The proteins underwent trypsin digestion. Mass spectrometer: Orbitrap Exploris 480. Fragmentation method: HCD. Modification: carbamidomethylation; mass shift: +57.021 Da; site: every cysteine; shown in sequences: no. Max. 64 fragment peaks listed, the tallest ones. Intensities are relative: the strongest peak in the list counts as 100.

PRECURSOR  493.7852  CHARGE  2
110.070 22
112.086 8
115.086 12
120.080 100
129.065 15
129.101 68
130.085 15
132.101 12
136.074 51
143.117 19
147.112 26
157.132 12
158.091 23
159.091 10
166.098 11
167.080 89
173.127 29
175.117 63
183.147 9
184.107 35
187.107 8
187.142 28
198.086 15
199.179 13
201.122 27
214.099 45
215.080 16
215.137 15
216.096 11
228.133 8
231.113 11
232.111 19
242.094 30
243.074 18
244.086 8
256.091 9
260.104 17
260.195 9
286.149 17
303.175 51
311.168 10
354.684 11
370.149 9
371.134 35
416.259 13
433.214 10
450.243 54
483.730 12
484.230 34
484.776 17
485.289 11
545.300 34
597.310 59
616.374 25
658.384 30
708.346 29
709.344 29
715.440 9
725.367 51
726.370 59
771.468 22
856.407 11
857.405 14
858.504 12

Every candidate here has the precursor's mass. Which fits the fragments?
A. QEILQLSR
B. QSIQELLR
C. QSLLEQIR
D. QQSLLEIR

Selected: C, QSLLEQIR. Number of matched b and y ions: 3 for A, 5 for B, 7 for C and 2 for D.

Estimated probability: 95%
Assigned peaks:
175.117,y1
545.300,y4
658.384,y5
158.091,y1-NH3
771.468,y6
484.776,prec-H2O^2
198.086,b2-H2O
416.259,y3
858.504,y7
216.096,b2
311.168,b3-H2O
112.086,Imm-R-NH3